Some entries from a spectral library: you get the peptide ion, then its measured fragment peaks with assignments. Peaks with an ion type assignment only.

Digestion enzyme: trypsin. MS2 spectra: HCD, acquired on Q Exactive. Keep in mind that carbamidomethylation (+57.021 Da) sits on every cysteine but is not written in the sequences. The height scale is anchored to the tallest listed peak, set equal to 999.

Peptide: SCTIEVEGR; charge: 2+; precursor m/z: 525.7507
74.061	235	immonium T
84.045	181	immonium E-H2O
86.097	465	immonium L/I
175.119	250	y1
220.074	197	a2
232.140	299	y2
248.070	495	b2
331.107	222	b3-H2O
349.117	217	b3
361.183	209	y3
460.251	378	y4
589.293	919	y5
702.378	544	y6
803.424	999	y7
Probability: 0.99

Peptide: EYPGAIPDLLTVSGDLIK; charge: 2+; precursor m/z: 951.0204
136.076	29	immonium Y
147.113	24	y1
155.081	67	int. PG
226.118	381	int. PGA
265.118	94	a2
293.113	38	b2
326.171	28	int. IPD
339.203	356	int. PGAI
429.176	102	b4-H2O
439.257	26	int. IPDL
490.230	35	a5
500.214	128	b5-H2O
518.224	115	b5
545.332	24	y5
603.314	65	a6
631.308	141	b6
632.356	59	y6
635.867	36	y12 2+
731.435	32	y7
804.964	330	y16 2+
832.477	75	y8
945.566	53	y9
1058.655	43	y10
1270.726	999	y12
1383.812	76	y13
1511.878	30	y15
1608.926	46	y16
Probability: 0.99

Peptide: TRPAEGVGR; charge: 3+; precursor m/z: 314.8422
70.066	666	immonium P
72.082	632	immonium V
74.061	99	a1
84.045	477	immonium E-H2O
102.055	600	immonium E
112.087	86	immonium R-NH3
129.102	310	int. GV-CO
141.102	88	int. PA-CO
157.097	69	int. GV
158.092	133	y1-NH3
166.108	74	y3 2+
169.097	125	int. PA
175.119	252	y1
215.114	232	y2-NH3
232.140	999	y2
241.129	424	b2-NH3
258.156	340	b2
298.138	80	int. PAE
331.209	181	y3
388.230	896	y4
398.251	221	a4
426.246	627	b4
499.261	191	y5-H2O
517.271	105	y5
555.287	129	b5
612.308	229	b6
Probability: 0.99

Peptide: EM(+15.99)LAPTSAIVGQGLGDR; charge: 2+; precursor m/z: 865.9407
175.119	70	y1
259.074	185	b2-H2O
277.085	208	b2
347.167	36	y3
372.158	410	b3-H2O
390.169	280	b3
443.195	98	b4-H2O
461.202	142	b4
470.262	39	int. PTSAI
517.272	66	y5
635.841	110	y13 2+
702.352	197	y7
801.421	167	y8
914.507	83	y9
985.545	71	y10
1072.572	87	y11
1270.675	999	y13
1341.715	120	y14
1454.799	92	y15
Probability: 0.99